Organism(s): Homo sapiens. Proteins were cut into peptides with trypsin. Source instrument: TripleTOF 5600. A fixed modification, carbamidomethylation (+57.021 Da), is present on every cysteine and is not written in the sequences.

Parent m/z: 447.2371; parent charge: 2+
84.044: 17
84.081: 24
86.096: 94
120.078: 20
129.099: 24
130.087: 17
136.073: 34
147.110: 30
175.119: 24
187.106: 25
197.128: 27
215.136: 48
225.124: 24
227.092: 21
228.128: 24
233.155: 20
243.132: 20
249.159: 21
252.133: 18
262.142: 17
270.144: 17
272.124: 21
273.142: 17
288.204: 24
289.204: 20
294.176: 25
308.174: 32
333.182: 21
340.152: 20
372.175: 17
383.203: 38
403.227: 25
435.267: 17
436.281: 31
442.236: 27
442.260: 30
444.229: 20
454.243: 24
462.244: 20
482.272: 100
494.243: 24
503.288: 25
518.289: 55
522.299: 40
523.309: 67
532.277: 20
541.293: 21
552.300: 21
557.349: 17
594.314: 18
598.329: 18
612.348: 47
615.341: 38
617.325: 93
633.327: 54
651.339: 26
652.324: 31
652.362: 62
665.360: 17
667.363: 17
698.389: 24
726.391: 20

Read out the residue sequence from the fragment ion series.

At charge 2+, a precursor m/z of 447.2371 gives a neutral mass of 892.460 Da.

Reading from the C-terminal end, the y series starts at water plus a proton (19.018):
y1 175.119: +156.101 = R
y2 288.204: +113.085 = L/I
y3 435.267: +147.063 = F
y4 522.299: +87.032 = S
y5 651.339: +129.040 = E
From the last y ion to the whole peptide (MH+): 242.13 = a gap consistent with E + L/I, or K + N

In the b series, reading runs from the N-terminus and begins at a proton (1.007):
b2 243.132: +242.125 = a gap consistent with E + L/I, or K + N
b3 372.175: +129.043 = E

Putting the steps together: [gap 242.125]ESFLR. This is not a full sequence. L = Leu or Ile.

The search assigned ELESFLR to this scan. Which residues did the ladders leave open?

Gap 242.125 -> EL (242.127)
Total: 892.465 Da calculated, 892.460 Da from the precursor.

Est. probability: 0.98
Peak annotations:
E-H2O immonium	84.044
L/I immonium	86.096
F immonium	120.078
y1	175.119
a2	215.136
b2-H2O	225.124
b2	243.132
y2	288.204
b3	372.175
y3	435.267
y4	522.299
y5-H2O	633.327
y5	651.339